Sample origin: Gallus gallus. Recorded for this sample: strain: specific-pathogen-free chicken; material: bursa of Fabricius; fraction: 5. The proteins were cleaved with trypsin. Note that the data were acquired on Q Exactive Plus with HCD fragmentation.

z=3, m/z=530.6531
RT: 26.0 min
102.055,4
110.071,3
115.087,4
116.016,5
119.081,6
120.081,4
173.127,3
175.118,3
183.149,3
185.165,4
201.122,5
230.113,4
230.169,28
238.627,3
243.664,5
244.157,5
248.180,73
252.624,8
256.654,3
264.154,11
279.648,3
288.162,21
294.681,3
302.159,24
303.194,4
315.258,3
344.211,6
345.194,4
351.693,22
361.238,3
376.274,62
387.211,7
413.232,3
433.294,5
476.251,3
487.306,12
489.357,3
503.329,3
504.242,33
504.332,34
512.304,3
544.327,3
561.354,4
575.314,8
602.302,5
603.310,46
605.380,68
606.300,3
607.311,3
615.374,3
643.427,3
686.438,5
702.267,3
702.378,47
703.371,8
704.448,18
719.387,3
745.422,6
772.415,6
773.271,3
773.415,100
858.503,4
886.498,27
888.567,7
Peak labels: 376.274 = y(1)+, 504.332 = y(2)+, 605.380 = y(3)+, 303.194 = y(3)++, 704.448 = y(4)+, 888.567 = y(6)+, 344.211 = b(1)+, 504.242 = b(2)+, 603.310 = b(3)+, 702.378 = b(4)+, 773.415 = b(5)+, 886.498 = b(6)+, 487.306 = y(2)-NH3+, 244.157 = y(2)-NH3++, 294.681 = y(3)-NH3++, 686.438 = y(4)-H2O+, 476.251 = a(2)+, 575.314 = a(3)+, 745.422 = a(5)+, 858.503 = a(6)+, 173.127 = internal VT-CO, 201.122 = internal VT, 230.113 = internal TQ, 230.169 = cleaved tag
Interpretation: (+229.16)-NC(+57.02)VVALVTQK(+229.16), firm
Modifications: a TMT 6/10/11-plex tag on the N-terminus, carbamidomethylation on C2 and a TMT 6/10/11-plex tag on K10; Formula: C64[13C]8H126N16[15N]2O19S; Precursor error: -0.1 ppm; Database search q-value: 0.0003; Precursor neutral mass: 1588.937 Da